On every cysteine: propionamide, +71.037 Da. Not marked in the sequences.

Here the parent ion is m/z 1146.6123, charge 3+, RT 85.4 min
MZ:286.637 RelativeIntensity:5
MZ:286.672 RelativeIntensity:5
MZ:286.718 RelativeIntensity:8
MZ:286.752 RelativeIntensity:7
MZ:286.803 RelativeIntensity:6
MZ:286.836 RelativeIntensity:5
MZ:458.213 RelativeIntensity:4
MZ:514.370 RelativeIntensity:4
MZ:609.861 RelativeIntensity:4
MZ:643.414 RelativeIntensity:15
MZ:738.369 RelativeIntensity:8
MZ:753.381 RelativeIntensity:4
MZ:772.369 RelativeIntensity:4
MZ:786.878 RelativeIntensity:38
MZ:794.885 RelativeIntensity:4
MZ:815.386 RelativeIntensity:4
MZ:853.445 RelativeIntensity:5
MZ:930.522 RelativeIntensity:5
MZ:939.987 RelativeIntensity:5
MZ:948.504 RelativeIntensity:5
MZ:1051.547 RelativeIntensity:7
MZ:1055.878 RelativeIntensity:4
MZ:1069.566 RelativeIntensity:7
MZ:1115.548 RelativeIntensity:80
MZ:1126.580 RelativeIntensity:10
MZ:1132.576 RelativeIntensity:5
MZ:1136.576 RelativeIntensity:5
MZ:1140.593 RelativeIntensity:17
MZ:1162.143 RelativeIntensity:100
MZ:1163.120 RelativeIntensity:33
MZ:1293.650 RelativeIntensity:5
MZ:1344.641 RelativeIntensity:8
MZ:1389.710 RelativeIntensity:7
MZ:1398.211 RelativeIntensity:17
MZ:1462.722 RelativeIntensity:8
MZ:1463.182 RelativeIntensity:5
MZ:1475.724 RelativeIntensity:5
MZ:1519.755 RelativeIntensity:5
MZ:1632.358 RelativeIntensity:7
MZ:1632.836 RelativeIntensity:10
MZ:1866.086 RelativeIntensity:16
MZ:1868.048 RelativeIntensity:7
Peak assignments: y4 at 514.370 | y5 at 643.414 | y8 at 930.522 | y16 at 1866.086 | y19^2+ at 1162.143 | b8 at 853.445 | b10 at 1115.548 | b13^2+ at 786.878 | b16^2+ at 948.504 | b18^2+ at 1069.566 | b24^2+ at 1398.211 | b25^2+ at 1462.722 | b28^2+ at 1632.358 | b16-NH3^2+ at 939.987 | b24-NH3^2+ at 1389.710 | precursor-H2O^3+ at 1140.593 | int(DWR) at 458.213
Sequence: SAKPSRPEFDWRDPLLLEEQLTADEILIR
Confidence: good
Theoretical neutral mass: 3436.7991 Da | Mass error: +4.7 ppm | Matched intensity: 66% | Bond coverage: 9 of 28 | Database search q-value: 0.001 | Protein: Glutaryl-CoA dehydrogenase, mitochondrial (GCDH, Q2KHZ9) | Protein's organism: Bos taurus | Neutral mass: 3436.815 Da | Order not fixed by the main ion series: S1-E8, F9-D10, W11-D13, P14-L16, L17-E18, E19-L21, T22-D24

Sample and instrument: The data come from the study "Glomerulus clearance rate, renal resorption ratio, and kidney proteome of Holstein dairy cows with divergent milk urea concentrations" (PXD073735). The analysed material came from Bos taurus. Conditions of this sample: strain: German Holstein; material: kidney cortex and medulla; medium: total mixed ration, 15% crude protein. enzyme=trypsin. Spectrometer: Q Exactive HF.